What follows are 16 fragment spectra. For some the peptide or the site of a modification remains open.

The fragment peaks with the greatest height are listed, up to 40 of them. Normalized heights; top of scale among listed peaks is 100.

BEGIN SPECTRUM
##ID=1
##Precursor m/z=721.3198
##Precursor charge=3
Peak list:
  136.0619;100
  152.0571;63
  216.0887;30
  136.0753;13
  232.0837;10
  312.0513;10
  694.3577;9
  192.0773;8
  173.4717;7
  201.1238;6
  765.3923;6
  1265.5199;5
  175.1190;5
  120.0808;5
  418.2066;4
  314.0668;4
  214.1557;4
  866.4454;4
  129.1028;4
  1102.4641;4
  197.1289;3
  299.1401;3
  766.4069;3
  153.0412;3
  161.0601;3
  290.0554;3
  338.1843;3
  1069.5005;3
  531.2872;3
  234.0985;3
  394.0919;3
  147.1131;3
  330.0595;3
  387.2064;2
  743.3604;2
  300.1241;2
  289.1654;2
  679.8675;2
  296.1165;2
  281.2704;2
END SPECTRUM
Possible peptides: no confident match

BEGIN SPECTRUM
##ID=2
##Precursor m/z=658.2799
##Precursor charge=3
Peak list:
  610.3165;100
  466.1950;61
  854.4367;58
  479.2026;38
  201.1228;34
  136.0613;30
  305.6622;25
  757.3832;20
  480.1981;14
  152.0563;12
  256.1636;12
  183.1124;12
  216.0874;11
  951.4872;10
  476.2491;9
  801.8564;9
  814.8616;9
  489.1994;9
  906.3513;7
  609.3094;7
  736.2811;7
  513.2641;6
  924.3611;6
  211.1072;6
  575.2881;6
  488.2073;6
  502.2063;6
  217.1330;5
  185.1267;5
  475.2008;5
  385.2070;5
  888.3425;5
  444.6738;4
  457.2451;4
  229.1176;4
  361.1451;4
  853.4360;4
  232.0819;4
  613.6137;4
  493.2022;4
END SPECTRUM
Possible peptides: {"EVGGGHGC[+57.0215]TS[+79.9663]PPFPQEAR[+10.0083]": "probable, 90%", "EVGGGHGC[+57.0215]T[+79.9663]SPPFPQEAR[+10.0083]": "outside chance, 10%"}
Positional isomers that this scan does not fully resolve.
Identified fragments under the best match:
y1+: 185.1267
a2+: 201.1228
b2-H2O+: 211.1072
b2+: 229.1176
y2+: 256.1636
y5++: 305.6622
y3+: 385.2070
y8++: 476.2491
y4+: 513.2641
y5+: 610.3165
b8-H2O+: 736.2811
y6+: 757.3832
y7+: 854.4367
b10-H3PO4+: 924.3611
y8+: 951.4872

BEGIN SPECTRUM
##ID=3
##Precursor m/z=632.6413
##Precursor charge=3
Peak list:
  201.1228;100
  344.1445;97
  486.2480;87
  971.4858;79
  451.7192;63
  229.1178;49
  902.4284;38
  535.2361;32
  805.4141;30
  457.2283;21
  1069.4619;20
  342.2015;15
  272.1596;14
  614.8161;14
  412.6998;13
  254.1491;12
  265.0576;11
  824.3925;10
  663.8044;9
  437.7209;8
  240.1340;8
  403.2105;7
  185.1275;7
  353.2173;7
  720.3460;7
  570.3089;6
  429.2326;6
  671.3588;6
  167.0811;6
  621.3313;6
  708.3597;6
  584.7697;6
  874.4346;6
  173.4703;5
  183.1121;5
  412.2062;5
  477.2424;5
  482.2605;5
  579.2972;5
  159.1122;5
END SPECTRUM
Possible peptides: {"DLDLLASVPS[+79.9663]PSSSGSRK": "secure, 99%"}
Identified fragments:
internal LA: 185.1275
a2+: 201.1228
b2+: 229.1178
internal LAS-H2O: 254.1491
internal PS[+79.9663]: 265.0576
internal LAS: 272.1596
internal LDL: 342.2015
b3+: 344.1445
y8++: 403.2105
a4+: 429.2326
y9-H3PO4++: 437.7209
b4+: 457.2283
y10-H3PO4++: 486.2480
y10++: 535.2361
b5+: 570.3089
y12-H3PO4++: 579.2972
y11++: 584.7697
y13-H3PO4++: 614.8161
y6+: 621.3313
y13++: 663.8044
y14-H3PO4++: 671.3588
y7+: 708.3597
y14++: 720.3460
y8+: 805.4141
y9-H3PO4+: 874.4346
y10-H3PO4+: 971.4858
y10+: 1069.4619

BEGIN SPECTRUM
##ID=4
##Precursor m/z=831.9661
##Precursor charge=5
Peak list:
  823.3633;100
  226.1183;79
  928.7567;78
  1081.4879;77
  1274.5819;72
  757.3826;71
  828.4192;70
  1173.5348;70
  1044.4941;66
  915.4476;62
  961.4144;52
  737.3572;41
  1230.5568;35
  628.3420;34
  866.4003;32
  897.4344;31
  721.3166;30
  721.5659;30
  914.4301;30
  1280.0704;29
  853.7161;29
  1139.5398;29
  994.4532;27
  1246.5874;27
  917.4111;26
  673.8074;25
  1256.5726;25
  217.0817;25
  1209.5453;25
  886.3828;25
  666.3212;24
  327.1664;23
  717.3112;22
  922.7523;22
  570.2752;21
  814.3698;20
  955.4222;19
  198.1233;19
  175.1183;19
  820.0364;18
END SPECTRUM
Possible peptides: {"TDRVGVEASEETPQTS[+79.9663]SSSARPGTPSDHQSQEASQFER": "outside chance, 20%", "TDRVGVEASEETPQTSS[+79.9663]SSARPGTPSDHQSQEASQFER": "outside chance, 20%", "TDRVGVEASEETPQTSSS[+79.9663]SARPGTPSDHQSQEASQFER": "outside chance, 15%", "TDRVGVEASEETPQTSSSSARPGT[+79.9663]PSDHQSQEASQFER": "outside chance, 15%"}
Positional isomers that this scan does not fully resolve.
Identified fragments under the best match:
y1+: 175.1183
b2+: 217.0817
y3++: 226.1183
internal TPQ: 327.1664
b6+: 628.3420
y5+: 666.3212
y11++: 673.8074
y6+: 737.3572
b7+: 757.3826
y14++: 823.3633
b8+: 828.4192
y7+: 866.4003
y24+++: 886.3828
b9-H2O+: 897.4344
b9+: 915.4476
y26+++: 961.4144
y8+: 994.4532
b10+: 1044.4941
y9+: 1081.4879
b11+: 1173.5348
y10+: 1209.5453
a12+: 1246.5874
b12-H2O+: 1256.5726
b12+: 1274.5819
y24-H3PO4++: 1280.0704

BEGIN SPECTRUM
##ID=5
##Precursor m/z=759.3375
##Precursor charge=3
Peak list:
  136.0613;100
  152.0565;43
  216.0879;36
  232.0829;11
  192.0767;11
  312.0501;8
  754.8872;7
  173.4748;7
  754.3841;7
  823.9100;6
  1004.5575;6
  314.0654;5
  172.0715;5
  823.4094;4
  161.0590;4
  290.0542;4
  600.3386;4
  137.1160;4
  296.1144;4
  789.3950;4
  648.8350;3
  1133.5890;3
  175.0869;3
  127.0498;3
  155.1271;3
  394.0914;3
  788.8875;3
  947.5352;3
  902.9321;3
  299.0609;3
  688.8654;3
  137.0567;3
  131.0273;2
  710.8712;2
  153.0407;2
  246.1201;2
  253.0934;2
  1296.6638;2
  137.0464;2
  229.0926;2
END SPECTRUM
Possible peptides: unassigned

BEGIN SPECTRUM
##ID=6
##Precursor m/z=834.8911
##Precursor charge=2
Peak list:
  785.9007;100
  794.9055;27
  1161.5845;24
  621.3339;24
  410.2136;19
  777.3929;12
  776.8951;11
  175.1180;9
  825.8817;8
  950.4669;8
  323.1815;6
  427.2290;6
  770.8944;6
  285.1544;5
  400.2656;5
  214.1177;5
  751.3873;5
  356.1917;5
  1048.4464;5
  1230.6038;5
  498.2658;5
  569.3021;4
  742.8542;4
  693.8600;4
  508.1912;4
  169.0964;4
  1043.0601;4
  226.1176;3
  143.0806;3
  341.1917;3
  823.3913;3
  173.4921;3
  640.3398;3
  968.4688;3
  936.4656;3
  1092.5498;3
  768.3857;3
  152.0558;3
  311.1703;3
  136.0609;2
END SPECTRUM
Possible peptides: {"SPRS[+79.9663]PQLSDFGLER": "probable, 95%", "S[+79.9663]PRSPQLSDFGLER": "outside chance, 5%"}
Positional isomers that this scan does not fully resolve.
Identified fragments under the best match:
y1+: 175.1180
internal PQ: 226.1176
b3-H2O+: 323.1815
b3+: 341.1917
b4-H3PO4+: 410.2136
b4+: 508.1912
y5+: 621.3339
y12-H3PO4++: 693.8600
y12++: 742.8542
p-H3PO4++: 785.9007
y7+: 823.3913
p-H2O++: 825.8817
y8+: 936.4656
b9-H3PO4+: 950.4669
b9+: 1048.4464
y10+: 1161.5845
y11-H3PO4+: 1230.6038

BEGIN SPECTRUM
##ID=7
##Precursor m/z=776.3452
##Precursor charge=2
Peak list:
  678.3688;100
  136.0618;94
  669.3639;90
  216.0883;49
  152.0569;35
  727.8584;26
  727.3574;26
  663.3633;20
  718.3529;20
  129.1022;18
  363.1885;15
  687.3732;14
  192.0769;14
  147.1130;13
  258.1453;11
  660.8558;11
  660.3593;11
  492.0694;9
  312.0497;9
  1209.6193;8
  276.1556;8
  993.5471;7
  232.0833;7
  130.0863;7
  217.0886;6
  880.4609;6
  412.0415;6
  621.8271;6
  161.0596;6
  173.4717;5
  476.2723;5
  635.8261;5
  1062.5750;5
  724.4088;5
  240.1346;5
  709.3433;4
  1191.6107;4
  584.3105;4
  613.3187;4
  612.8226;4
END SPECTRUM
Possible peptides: no confident match

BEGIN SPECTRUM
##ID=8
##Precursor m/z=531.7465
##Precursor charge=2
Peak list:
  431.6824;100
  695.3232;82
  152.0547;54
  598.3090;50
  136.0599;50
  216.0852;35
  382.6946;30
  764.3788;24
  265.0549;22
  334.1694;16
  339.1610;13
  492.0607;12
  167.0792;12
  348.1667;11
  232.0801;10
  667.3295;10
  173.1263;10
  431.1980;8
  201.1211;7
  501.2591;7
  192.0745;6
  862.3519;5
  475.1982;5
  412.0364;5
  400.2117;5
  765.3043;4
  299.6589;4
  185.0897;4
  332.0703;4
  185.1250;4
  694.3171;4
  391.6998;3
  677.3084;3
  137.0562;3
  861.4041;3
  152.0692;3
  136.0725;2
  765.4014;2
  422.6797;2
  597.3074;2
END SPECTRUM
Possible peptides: {"LSPS[+79.9663]PTSQR[+10.0083]": "secure, 99%"}
Identified fragments:
internal SP-H2O: 167.0792
a2+: 173.1263
internal SP: 185.0897
y1+: 185.1250
b2+: 201.1211
internal PS[+79.9663]: 265.0549
y5++: 299.6589
y6-H3PO4++: 334.1694
y7-H3PO4++: 382.6946
y3+: 400.2117
y7-H2O++: 422.6797
y7++: 431.6824
y8++: 475.1982
y4+: 501.2591
y5+: 598.3090
y6-H3PO4+: 667.3295
y7-H3PO4+: 764.3788
y6+: 765.3043
y7+: 862.3519

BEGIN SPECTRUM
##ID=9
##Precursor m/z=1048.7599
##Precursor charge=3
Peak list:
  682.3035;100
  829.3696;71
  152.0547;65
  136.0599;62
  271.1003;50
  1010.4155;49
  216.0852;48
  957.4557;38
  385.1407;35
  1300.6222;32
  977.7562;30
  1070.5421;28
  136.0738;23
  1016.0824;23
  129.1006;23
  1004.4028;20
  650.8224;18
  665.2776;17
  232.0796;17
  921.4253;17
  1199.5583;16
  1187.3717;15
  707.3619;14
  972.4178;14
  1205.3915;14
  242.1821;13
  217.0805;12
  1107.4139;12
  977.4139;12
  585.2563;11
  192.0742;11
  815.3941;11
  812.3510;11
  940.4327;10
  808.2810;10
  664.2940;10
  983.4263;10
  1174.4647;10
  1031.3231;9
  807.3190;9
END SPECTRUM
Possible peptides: {"DTYS[+79.9663]DRSGSSS[+79.9663]PDSEITELKFPSINHD": "outside chance, 25%", "DTYS[+79.9663]DRSGS[+79.9663]SSPDSEITELKFPSINHD": "outside chance, 15%", "DTYSDRS[+79.9663]GSSS[+79.9663]PDSEITELKFPSINHD": "outside chance, 10%", "DTYS[+79.9663]DRS[+79.9663]GSSSPDSEITELKFPSINHD": "outside chance, 10%"}
Positional isomers that this scan does not fully resolve.
Identified fragments under the best match:
imm(Y): 136.0738
b2+: 217.0805
internal LK: 242.1821
y2+: 271.1003
y3+: 385.1407
y5+: 585.2563
y11++: 650.8224
y6-H2O+: 664.2940
y6-NH3+: 665.2776
y6+: 682.3035
y12++: 707.3619
b7-H3PO4+: 807.3190
y7-NH3+: 812.3510
y14++: 815.3941
y7+: 829.3696
y16++: 921.4253
y8-NH3+: 940.4327
y8+: 957.4557
y26+++: 1010.4155
p-H3PO4+++: 1016.0824
b9-H2O+: 1031.3231
y9+: 1070.5421
y10+: 1199.5583
b11-H3PO4+: 1205.3915
y11+: 1300.6222

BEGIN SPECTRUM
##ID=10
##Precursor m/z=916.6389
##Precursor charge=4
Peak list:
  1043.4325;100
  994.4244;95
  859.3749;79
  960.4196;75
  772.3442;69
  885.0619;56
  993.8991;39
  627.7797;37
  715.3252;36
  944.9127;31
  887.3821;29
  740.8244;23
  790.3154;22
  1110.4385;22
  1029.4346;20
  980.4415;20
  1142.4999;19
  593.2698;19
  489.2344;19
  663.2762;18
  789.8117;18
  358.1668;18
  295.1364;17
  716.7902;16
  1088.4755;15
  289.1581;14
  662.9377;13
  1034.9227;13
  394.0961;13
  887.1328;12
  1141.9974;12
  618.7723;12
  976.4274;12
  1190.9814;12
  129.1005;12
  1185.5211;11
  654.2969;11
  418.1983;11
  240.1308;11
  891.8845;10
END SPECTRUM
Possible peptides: not identified

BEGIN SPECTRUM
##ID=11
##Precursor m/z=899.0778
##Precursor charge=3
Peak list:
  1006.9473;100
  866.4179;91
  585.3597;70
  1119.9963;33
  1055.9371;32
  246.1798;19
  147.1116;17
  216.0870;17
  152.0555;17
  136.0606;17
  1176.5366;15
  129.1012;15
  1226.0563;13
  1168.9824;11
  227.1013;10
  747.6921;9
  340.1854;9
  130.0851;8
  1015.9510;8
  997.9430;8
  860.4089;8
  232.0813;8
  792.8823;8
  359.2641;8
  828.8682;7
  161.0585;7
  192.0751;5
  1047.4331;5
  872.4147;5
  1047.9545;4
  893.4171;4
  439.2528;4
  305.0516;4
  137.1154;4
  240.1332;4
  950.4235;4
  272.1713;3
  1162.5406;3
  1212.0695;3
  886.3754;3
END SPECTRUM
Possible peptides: unknown

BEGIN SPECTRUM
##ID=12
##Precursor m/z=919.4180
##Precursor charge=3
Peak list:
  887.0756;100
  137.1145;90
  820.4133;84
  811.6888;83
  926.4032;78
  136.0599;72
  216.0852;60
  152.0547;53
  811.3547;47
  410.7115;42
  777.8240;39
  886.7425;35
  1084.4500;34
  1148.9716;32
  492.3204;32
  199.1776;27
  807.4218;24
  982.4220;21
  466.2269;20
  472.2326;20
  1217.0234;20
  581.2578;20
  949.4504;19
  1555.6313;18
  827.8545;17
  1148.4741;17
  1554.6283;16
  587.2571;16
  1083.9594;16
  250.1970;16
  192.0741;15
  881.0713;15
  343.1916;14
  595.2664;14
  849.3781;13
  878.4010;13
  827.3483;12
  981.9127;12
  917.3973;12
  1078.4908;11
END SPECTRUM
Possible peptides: {"LLK[+8.0142]EGEEPTVYS[+79.9663]DEEEPK[+8.0142]DESAR[+10.0083]": "secure, 98%"}
Identified fragments:
a2+: 199.1776
internal LK[+8.0142]: 250.1970
y3+: 343.1916
y7++: 410.7115
y8-H2O++: 466.2269
y4+: 472.2326
b4+: 492.3204
y5+: 587.2571
y10-H2O++: 595.2664
y13-H3PO4++: 777.8240
b7+: 807.4218
y7+: 820.4133
p-H3PO4+++: 886.7425
p-H3PO4+++ isotope: 887.0756
y16-H3PO4++: 926.4032
y8+: 949.4504
y9+: 1078.4908
y19-H3PO4++: 1083.9594
y19-H3PO4++ isotope: 1084.4500
y20-H3PO4++: 1148.4741
y20-H3PO4++ isotope: 1148.9716

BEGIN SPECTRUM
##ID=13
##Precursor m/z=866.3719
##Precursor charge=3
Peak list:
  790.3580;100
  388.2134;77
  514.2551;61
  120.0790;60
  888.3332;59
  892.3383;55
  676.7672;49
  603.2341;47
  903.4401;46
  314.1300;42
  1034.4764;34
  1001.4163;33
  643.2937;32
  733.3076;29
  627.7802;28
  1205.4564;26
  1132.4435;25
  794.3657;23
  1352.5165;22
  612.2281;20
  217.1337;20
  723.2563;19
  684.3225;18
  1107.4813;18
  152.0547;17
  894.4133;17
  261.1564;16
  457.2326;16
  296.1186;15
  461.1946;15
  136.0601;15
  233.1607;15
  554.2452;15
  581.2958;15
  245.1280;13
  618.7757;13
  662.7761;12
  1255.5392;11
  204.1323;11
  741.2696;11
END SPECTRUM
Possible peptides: {"SGS[+79.9663]PRPTEPTDFLMLFEGS[+79.9663]PSGK": "favoured, 70%", "S[+79.9663]GSPRPTEPTDFLMLFEGS[+79.9663]PSGK": "outside chance, 20%", "SGSPRPT[+79.9663]EPTDFLMLFEGS[+79.9663]PSGK": "outside chance, 10%"}
Positional isomers that this scan does not fully resolve.
Identified fragments under the best match:
imm(F): 120.0790
y2+: 204.1323
internal LM-CO: 217.1337
internal FL-CO: 233.1607
internal LM: 245.1280
internal FL: 261.1564
internal PTD-H2O: 296.1186
internal PTD: 314.1300
y4+: 388.2134
y5-H3PO4+: 457.2326
internal PTDF: 461.1946
y6-H3PO4+: 514.2551
b11-H3PO4++: 554.2452
internal PRPTE: 581.2958
b11++: 603.2341
y6+: 612.2281
b12-H3PO4++: 627.7802
y7-H3PO4+: 643.2937
b12++: 676.7672
b13-H3PO4++: 684.3225
y7-H2O+: 723.2563
b13++: 733.3076
y7+: 741.2696
y8-H3PO4+: 790.3580
b8-H3PO4+: 794.3657
y8+: 888.3332
b8+: 892.3383
y9-H3PO4+: 903.4401
y9+: 1001.4163
y10-H3PO4+: 1034.4764
b11-H3PO4+: 1107.4813
y10+: 1132.4435
b11+: 1205.4564
b12+: 1352.5165

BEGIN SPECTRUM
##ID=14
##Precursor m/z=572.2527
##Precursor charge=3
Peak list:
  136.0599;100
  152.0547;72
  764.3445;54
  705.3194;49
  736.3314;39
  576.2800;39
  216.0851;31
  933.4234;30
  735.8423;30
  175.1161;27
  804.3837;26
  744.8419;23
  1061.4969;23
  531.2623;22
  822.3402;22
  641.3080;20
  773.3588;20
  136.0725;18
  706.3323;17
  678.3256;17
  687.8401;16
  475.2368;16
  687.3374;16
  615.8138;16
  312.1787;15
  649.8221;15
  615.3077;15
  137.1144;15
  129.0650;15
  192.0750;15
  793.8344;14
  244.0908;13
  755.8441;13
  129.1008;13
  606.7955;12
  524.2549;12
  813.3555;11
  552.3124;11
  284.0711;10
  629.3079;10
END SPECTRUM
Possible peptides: {"AGDGSS[+79.9663]VKEVETYHR": "probable, 90%", "AGDGS[+79.9663]SVKEVETYHR": "outside chance, 5%"}
Positional isomers that this scan does not fully resolve.
Identified fragments under the best match:
b2+: 129.0650
imm(Y): 136.0725
y1+: 175.1161
b3+: 244.0908
y2+: 312.1787
y3+: 475.2368
y8++: 531.2623
y4+: 576.2800
y10-H3PO4++: 615.3077
y10-H3PO4++ isotope: 615.8138
y5+: 705.3194
y5+ isotope: 706.3323
y12++: 736.3314
y13-H3PO4++: 744.8419
y14-H3PO4++: 773.3588
y13++: 793.8344
y6+: 804.3837
b9-H3PO4+: 813.3555
y14++: 822.3402
y7+: 933.4234
y8+: 1061.4969

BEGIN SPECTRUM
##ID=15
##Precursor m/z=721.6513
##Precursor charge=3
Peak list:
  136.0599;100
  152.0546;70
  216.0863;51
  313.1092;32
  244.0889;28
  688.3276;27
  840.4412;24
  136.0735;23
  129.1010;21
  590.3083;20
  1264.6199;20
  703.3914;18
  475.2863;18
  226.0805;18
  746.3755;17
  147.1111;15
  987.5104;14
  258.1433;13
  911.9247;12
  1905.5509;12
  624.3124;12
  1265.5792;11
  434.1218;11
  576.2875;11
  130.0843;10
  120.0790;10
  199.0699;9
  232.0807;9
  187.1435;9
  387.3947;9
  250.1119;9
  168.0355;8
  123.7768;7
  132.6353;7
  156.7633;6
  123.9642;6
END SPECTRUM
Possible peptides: {"NES[+79.9663]SSSVQNYFHLDSLQK": "uncertain, 50%", "NESSSS[+79.9663]VQNYFHLDSLQK": "outside chance, 20%", "NESSS[+79.9663]SVQNYFHLDSLQK": "outside chance, 15%", "NESS[+79.9663]SSVQNYFHLDSLQK": "outside chance, 15%"}
Positional isomers that this scan does not fully resolve.
Identified fragments under the best match:
imm(F): 120.0790
y1-H2O+: 129.1010
y1-NH3+: 130.0843
imm(Y): 136.0735
y1+: 147.1111
b2-H2O+: 226.0805
b2+: 244.0889
y2-NH3+: 258.1433
b3-H3PO4+: 313.1092
y4+: 475.2863
y5+: 590.3083
y11-NH3++: 688.3276
y6+: 703.3914
y12++: 746.3755
y7+: 840.4412
y8+: 987.5104
y10+: 1264.6199

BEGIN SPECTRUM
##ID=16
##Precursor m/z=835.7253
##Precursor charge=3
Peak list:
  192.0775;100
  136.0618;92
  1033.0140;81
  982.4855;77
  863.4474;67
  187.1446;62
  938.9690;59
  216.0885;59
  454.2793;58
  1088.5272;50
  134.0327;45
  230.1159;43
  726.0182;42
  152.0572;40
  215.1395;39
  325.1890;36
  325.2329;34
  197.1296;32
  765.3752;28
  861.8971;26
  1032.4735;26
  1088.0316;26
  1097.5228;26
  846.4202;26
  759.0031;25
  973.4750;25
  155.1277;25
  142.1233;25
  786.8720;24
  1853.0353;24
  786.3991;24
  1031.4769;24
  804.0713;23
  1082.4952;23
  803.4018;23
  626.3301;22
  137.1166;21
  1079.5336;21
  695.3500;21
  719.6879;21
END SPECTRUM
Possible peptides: {"LTQTSGQSTHTHK[+8.0142]EPAS[+79.9663]GDEGIK[+8.0142]": "secure, 98%"}
Identified fragments:
y1-H2O+: 137.1166
y1+: 155.1277
a2+: 187.1446
b2-H2O+: 197.1296
b2+: 215.1395
internal TQ: 230.1159
b3-H2O+: 325.1890
y3+: 325.2329
y4+: 454.2793
y6+: 626.3301
y7-H3PO4+: 695.3500
b8+: 803.4018
y16-H3PO4++: 846.4202
y9-H3PO4+: 863.4474
y18-H3PO4++: 938.9690
y19-H3PO4++: 982.4855
y19++: 1031.4769
y20-H3PO4++: 1033.0140
b20-NH3++: 1082.4952

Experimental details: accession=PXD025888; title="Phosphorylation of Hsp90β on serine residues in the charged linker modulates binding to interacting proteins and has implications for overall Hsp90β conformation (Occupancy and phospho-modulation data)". The sample derives from Homo sapiens. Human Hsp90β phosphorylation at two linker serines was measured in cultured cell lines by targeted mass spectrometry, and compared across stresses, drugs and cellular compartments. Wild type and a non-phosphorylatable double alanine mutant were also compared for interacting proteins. Tandem mass spectra were obtained on Orbitrap Fusion.